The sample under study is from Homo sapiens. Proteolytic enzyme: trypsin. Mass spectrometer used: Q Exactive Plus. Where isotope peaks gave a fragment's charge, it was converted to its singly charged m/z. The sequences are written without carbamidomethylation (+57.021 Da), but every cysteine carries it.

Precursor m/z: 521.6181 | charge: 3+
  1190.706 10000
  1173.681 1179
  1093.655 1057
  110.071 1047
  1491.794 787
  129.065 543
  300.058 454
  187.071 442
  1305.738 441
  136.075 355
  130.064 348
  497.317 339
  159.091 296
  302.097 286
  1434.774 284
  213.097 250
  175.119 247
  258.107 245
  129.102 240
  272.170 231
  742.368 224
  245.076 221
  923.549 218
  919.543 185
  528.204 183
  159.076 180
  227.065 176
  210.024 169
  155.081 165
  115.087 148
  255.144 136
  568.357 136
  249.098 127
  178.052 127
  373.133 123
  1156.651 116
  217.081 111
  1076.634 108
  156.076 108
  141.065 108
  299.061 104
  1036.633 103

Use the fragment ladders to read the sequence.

The precursor has m/z 521.6181 and charge 3+, which gives a neutral mass of 1561.832 Da.

Reading from the C-terminal end, the y series starts at water plus a proton (19.018):
y1 175.119: +156.101 = R
y2 272.170: +97.051 = P
y4 497.317: +225.147 = possibly K + P
y5 568.357: +71.040 = A
y? 923.549: +355.192 = an unread stretch
y? 1036.633: +113.084 = L/I
y? 1093.655: +57.022 = G
y? 1190.706: +97.051 = P
y? 1305.738: +115.032 = D
y? 1434.774: +129.036 = E
y? 1491.794: +57.020 = G
Delta (MH+ - last y): 71.05 = A

The b ions, taken from the N-terminus, build up from a proton (1.007):
b? 129.065: +128.058 = possibly Q, or A + G
b? 258.107: +129.042 = E
b? 373.133: +115.026 = D

Together the steps give AGEDPGL[gap 355.192]A[gap 225.147]PR, with each open stretch written as its mass. Mass does not tell L from I, so L stands for either.

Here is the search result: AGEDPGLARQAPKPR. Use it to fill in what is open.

ARQ accounts for the 355.192 gap (calc. 355.197).
PK accounts for the 225.147 gap (calc. 225.148).
Total: 1561.832 Da calculated, 1561.832 Da from the precursor.

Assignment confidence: very strong
Peak labels: 129.07 -> b2, 155.08 -> int PG, 159.08 -> int GE-CO, 175.12 -> y1, 187.07 -> int GE, 217.08 -> int ED-CO, 227.07 -> int ED-H2O, 245.08 -> int ED, 255.14 -> y2-NH3, 258.11 -> b3, 272.17 -> y2, 302.10 -> int GED, 373.13 -> b4, 497.32 -> y4, 568.36 -> y5, 923.55 -> y8, 1036.63 -> y9, 1076.63 -> y10-NH3, 1093.66 -> y10, 1173.68 -> y11-NH3, 1190.71 -> y11, 1305.74 -> y12, 1434.77 -> y13, 1491.79 -> y14